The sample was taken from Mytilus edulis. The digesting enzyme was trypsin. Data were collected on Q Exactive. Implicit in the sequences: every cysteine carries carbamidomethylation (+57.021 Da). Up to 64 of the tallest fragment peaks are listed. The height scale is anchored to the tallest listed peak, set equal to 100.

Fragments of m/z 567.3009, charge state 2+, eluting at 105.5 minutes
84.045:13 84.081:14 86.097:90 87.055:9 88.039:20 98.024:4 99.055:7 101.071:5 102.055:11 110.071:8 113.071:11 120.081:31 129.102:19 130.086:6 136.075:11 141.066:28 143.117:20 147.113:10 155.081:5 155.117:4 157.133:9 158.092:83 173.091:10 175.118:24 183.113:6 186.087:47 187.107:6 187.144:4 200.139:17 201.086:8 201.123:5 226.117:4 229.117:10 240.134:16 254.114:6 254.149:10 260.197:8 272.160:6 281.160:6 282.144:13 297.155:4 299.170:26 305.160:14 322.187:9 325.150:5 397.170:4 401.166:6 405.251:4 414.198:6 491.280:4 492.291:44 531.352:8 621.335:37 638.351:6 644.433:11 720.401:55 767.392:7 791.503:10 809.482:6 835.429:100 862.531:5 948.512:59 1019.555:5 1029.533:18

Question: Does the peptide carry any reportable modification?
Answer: No, nothing to report.

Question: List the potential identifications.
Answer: NALDVEGIFR [99%]

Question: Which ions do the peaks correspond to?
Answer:
| m/z | ion |
|---|---|
| 835.429 | y7 |
| 86.097 | imm. L/I |
| 158.092 | a2 |
| 948.512 | y8 |
| 720.401 | y6 |
| 186.087 | b2 |
| 492.291 | y4 |
| 621.335 | y5 |
| 120.081 | imm. F |
| 299.170 | b3 |
| 175.118 | y1 |
| 88.039 | imm. D |
| 305.160 | y2-NH3 |
| 84.045 | imm. E-H2O |
| 282.144 | b3-NH3 |
| 102.055 | imm. E |
| 229.117 | internal LD |
| 322.187 | y2 |
| 87.055 | a1 |
| 414.198 | b4 |
| 401.166 | internal DVEG |
| 281.160 | b3-H2O |
| 201.123 | internal LD-CO |
| 1019.555 | y9 |
| 397.170 | b4-NH3 |

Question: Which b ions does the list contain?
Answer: b2, b3 and b4.

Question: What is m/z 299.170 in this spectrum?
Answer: mz=299.170; ion=b3; description=the first 3 residues (NAL), charge 1+